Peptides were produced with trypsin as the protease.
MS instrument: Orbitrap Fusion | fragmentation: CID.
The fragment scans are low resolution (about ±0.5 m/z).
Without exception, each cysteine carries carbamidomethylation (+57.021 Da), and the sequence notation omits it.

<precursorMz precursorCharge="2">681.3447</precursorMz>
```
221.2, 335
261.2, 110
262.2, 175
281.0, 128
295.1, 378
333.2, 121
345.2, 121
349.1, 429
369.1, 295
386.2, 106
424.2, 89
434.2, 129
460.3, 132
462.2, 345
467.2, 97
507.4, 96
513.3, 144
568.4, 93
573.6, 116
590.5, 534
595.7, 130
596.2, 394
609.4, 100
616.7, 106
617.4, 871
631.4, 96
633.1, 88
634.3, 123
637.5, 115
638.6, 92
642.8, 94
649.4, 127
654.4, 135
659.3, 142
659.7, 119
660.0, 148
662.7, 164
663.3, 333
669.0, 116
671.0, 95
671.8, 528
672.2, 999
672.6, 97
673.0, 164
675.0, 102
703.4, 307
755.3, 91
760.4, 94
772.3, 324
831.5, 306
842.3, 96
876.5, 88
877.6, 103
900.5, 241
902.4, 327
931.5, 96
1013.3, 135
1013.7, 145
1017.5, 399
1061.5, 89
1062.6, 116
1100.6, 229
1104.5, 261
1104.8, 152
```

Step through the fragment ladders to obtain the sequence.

Precursor (2+) at m/z 681.3447: neutral mass 1360.675 Da.

The y series is read from the C-terminus and starts from water plus a proton (19.018):
y2 262.2: +243.2 = a gap consistent with D + K/Q, or E + N, or G + W, or R + S
y3 349.1: +86.9 = S
y4 462.2: +113.1 = L/I
y5 590.5: +128.3 = K/Q
y6 703.4: +112.9 = L/I
y7 831.5: +128.1 = K/Q
y8 902.4: +70.9 = A
y9 1017.5: +115.1 = D
y10 1104.5: +87.0 = S
End of the y ladder to MH+: 257.2 = a gap consistent with A + W, or C(+57.02) + P, or E + K/Q, or R + T

The b ions, taken from the N-terminus, build up from a proton (1.007):
b(n) 345.2: +344.2 = an open gap
b(n) 460.3: +115.1 = D
b(n) 659.3: +199.0 = a gap consistent with A + K/Q
b(n) 772.3: +113.0 = L/I
b(n) 900.5: +128.2 = K/Q
b(n) 1013.7: +113.2 = L/I
b(n) 1100.6: +86.9 = S
Spacing between the final b ion and MH+ minus water: 243.1 = a gap consistent with D + K/Q, or E + N, or G + W, or R + S

Together the steps give [257.2 Da]SDA(K/Q)L(K/Q)LS[243.2 Da], with each open stretch written as its mass. Each L may be isoleucine.

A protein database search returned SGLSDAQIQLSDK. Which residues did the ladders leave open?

The gap of 257.2 is SGL, calculated 257.138.
The gap of 243.2 is DK, calculated 243.122.
Total: 1360.683 Da calculated, 1360.675 Da from the precursor.

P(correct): 99%
Identified fragments: y2 262.2, b4 345.2, y3 349.1, b5 460.3, y4 462.2, b6-H2O 513.3, y5 590.5, y11++ 609.4, b7 659.3, precursor-H2O++ 672.2, y6 703.4, b8-NH3 755.3, b8 772.3, y7 831.5, b9 900.5, y8 902.4, b10 1013.7, y9 1017.5, b11 1100.6, y10 1104.5